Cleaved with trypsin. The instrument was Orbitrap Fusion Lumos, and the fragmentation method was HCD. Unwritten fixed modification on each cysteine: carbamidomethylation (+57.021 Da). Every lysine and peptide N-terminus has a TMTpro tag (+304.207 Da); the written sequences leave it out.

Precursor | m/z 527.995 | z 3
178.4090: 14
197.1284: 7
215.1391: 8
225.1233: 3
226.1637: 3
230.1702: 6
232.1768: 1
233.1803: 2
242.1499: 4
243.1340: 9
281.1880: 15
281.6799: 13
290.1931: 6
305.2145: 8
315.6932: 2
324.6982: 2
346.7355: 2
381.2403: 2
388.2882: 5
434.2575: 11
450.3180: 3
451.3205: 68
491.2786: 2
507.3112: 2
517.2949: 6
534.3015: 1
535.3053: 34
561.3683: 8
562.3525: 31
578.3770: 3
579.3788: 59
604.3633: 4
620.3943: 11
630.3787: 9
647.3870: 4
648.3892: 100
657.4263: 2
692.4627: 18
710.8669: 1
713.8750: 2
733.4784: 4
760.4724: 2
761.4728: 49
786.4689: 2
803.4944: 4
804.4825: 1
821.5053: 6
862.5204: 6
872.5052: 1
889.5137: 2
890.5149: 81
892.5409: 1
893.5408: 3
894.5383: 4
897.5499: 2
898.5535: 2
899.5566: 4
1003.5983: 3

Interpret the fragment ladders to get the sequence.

In neutral form, the 3+ precursor at m/z 527.995 has a mass of 1580.963 Da.

Take water plus a proton (19.018) as the start and read the y series from the C-terminus:
y1 451.3205: +432.3027 = K(+304.21)
y2 579.3788: +128.0583 = Q
y3 692.4627: +113.0839 = L/I
y4 821.5053: +129.0426 = E
Remainder from the last y ion to MH+: 760.47 = a gap, not read here

b series | from N-terminus | start H+ (1.007):
b1 434.2575: +433.2502 = E with the terminal +304.21
b2 535.3053: +101.0478 = T
b3 648.3892: +113.0839 = L/I
b4 761.4728: +113.0836 = L/I
b5 890.5149: +129.0421 = E
b6 1003.5983: +113.0834 = L/I
What is left from the last b ion to MH+ less water: 560.36 = possibly K(+304.21) + Q

The peptide comes out as ETLLEIQK, calculated mass 1580.963 Da. The steps do not tell L from I, so the letters chosen there are not shown by the ladders.

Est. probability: 99%
Peak annotations: 648.3892 [b3] | 890.5149 [b5] | 451.3205 [y1] | 579.3788 [y2] | 761.4728 [b4] | 535.3053 [b2] | 562.3525 [y2-NH3] | 692.4627 [y3] | 281.6799 [y2-NH3^2] | 434.2575 [b1] | 620.3943 [a3] | 630.3787 [b3-H2O] | 243.1340 [int. LE] | 215.1391 [int. TL] | 305.2145 [tag ion] | 561.3683 [y2-H2O] | 197.1284 [int. TL-H2O] | 517.2949 [b2-H2O] | 821.5053 [y4] | 290.1931 [y2^2] | 862.5204 [a5] | 803.4944 [y4-H2O] | 733.4784 [a4] | 242.1499 [int. IQ] | 1003.5983 [b6] | 226.1637 [y1^2] | 225.1233 [int. LE-H2O] | 346.7355 [y3^2] | 507.3112 [a2] | 804.4825 [y4-NH3] | 872.5052 [b5-H2O]